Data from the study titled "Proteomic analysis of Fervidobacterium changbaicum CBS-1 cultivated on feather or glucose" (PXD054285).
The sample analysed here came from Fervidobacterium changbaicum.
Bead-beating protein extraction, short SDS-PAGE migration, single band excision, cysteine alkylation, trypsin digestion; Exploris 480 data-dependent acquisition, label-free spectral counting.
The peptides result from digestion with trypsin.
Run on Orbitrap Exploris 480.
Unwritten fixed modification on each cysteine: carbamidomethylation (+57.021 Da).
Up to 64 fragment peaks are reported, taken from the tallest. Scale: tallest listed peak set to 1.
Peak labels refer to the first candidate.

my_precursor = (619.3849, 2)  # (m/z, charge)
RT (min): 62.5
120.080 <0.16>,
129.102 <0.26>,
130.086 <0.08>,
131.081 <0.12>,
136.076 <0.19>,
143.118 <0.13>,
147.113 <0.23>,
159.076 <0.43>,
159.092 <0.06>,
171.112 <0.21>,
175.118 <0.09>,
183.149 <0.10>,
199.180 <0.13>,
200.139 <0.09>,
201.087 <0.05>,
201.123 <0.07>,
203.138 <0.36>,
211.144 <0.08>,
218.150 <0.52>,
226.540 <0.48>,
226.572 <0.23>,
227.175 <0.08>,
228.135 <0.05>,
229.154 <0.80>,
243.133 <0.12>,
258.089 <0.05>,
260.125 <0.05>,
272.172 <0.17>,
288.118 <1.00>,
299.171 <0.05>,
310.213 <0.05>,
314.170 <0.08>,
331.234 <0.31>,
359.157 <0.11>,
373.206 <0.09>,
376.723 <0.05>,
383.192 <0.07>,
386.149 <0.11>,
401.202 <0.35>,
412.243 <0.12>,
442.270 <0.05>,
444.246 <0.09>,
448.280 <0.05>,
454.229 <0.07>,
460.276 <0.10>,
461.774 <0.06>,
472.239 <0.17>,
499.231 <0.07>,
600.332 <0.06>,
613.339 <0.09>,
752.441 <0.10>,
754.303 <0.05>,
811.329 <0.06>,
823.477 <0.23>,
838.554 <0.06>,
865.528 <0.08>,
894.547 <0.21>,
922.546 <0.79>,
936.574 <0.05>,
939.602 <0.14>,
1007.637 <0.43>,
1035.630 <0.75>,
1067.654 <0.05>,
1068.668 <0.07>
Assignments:
y2	203.138
y8	838.554
y9	939.602
y10	1067.654
b2	171.112
b3	299.171
b6	613.339
b8	823.477
b8++	412.243
b9	922.546
b9++	461.774
b10	1035.630
b4-NH3	383.192
a2	143.118
a9	894.547
a10	1007.637
int. PLV	310.213
Assignment: VAQTGRPLVIIA, confident
PTMs: none
Elemental formula: C56H100N16O15
Monoisotopic mass: 1236.7554 Da
Precursor mass error: -0.1 ppm
Backbone bonds with an ion: 7 of 11
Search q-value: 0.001
Protein match: Chaperonin GroEL (groL, A0ABX5QTC8)
Neutral mass: 1236.755 Da